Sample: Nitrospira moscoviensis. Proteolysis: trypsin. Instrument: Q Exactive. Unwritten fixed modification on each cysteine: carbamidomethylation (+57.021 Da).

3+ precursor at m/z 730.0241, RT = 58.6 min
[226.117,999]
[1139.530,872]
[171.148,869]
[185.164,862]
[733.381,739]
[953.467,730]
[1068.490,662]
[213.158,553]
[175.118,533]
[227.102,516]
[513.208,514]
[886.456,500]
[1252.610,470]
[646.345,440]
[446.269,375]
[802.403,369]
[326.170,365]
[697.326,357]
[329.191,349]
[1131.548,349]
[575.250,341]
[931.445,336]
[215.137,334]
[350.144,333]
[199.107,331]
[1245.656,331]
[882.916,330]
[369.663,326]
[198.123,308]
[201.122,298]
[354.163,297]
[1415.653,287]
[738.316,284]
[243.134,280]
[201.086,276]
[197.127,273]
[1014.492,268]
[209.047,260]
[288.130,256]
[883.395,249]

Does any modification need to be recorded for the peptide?
Yep: deamidation on N11.

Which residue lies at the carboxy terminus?
Arginine (R).

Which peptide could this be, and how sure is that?
VVPQPDHYLAN[Deamidated]GYSAEVATR (confidence 0.99)

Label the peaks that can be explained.
175.118 y1, 446.269 y4, 646.345 y6, 733.381 y7, 953.467 y9, 1068.490 y10, 1139.530 y11, 1252.610 y12, 1415.653 y13, 882.916 y16++, 329.191 y3-H2O, 171.148 a2, 350.144 internal PDH, 513.208 internal PDHY, 575.250 internal PQPDH, 697.326 internal PDHYLA, 738.316 internal PQPDHY

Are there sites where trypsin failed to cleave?
It has none.

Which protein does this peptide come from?
Putative NADH-quinone oxidoreductase, subunit G (NITMOv2_0163, A0A0K2G6N0), residues 753 to 772.